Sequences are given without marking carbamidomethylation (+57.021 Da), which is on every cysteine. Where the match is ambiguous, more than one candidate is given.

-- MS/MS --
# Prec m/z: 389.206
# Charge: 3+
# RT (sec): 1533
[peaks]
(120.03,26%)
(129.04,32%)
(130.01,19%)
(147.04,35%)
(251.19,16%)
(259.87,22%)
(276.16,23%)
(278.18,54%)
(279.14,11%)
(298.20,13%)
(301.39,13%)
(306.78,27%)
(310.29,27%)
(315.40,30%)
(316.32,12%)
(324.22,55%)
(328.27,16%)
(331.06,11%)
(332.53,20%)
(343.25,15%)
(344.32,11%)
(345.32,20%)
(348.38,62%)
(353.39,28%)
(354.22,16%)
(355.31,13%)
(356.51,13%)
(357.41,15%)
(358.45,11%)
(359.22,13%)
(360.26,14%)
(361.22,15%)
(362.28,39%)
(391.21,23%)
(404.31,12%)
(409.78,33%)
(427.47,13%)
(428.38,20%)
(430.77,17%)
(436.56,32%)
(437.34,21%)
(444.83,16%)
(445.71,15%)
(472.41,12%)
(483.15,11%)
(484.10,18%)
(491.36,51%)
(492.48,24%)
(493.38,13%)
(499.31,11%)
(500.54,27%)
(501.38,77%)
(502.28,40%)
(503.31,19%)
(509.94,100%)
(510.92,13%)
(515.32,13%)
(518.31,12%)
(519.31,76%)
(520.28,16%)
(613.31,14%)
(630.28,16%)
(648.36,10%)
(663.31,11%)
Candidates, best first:
1. FKQNEQIMK 99%
Mods: none
Formula: C51H84N14O15S
Theoretical neutral mass: 1164.5961 Da
Matched intensity: 33%
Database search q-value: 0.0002
Protein's organism: Saccharomyces cerevisiae
Observed mass: 1164.596 Da
Stretches of unproven order: none
Fragment ions: [(147.04, "y_1"), (278.18, "y_2"), (391.21, "y_3"), (519.31, "y_4"), (648.36, "y_5"), (509.94, "y_8++"), (276.16, "b_2"), (404.31, "b_3"), (518.31, "b_4"), (259.87, "b_4++"), (324.22, "b_5++"), (444.83, "b_7++"), (129.04, "y_1-H2O"), (120.03, "imm. F"), (520.28, "y_4 13C")]

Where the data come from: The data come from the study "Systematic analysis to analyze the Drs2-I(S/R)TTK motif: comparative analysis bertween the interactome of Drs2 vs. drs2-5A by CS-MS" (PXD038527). The sample derives from Saccharomyces cerevisiae. Sample conditions: material: cells; treatment: DSSO crosslinking 2.5 mM; extract: GFP-Trap pull-down. The digest was prepared with trypsin. Fragmentation by CID; spectra measured on LTQ Orbitrap Velos. Fragment masses are of low resolution, good to about 0.5 m/z.